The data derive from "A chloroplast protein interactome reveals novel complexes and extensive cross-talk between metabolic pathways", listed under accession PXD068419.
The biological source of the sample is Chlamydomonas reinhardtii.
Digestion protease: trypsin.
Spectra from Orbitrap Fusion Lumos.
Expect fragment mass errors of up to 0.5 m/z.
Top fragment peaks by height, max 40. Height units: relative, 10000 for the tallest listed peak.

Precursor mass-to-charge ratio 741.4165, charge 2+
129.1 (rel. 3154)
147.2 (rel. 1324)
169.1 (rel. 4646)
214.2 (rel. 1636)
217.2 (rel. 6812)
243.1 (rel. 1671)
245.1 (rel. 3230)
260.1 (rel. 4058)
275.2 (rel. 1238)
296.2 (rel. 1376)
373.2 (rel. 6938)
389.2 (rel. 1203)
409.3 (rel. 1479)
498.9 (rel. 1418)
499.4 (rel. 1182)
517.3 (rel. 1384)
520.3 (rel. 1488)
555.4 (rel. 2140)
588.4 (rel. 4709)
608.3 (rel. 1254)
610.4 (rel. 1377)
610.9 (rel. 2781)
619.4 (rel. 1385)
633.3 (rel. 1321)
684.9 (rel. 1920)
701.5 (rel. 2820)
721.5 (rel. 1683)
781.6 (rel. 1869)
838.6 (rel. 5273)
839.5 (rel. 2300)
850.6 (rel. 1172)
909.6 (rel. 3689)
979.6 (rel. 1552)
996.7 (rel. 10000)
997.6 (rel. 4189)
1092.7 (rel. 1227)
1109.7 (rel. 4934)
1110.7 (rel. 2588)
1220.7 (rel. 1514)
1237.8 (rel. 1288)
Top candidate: IMQISAHLAQNKK
Confidence: confident
Chemical formula: C64H112N20O18S; Mass error: +0.0 ppm; Bond coverage: 12 of 12; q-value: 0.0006; Order not shown by the fragments: none
Marked peaks:
- y1-H2O, 129.1
- y1, 147.2
- a2, 217.2
- b2, 245.1
- y2, 275.2
- b3, 373.2
- y3, 389.2
- y9++, 498.9
- y4-H2O, 499.4
- y4, 517.3
- b5-H2O, 555.4
- y5, 588.4
- y11-H2O++, 610.4
- y11++, 619.4
- y12++, 684.9
- y6, 701.5
- b7, 781.6
- y7, 838.6
- y7 M+1, 839.5
- y8, 909.6
- y9-NH3, 979.6
- y9, 996.7
- y9 M+1, 997.6
- y10-NH3, 1092.7
- y10, 1109.7
- y10 M+1, 1110.7
- y11-NH3, 1220.7
- y11, 1237.8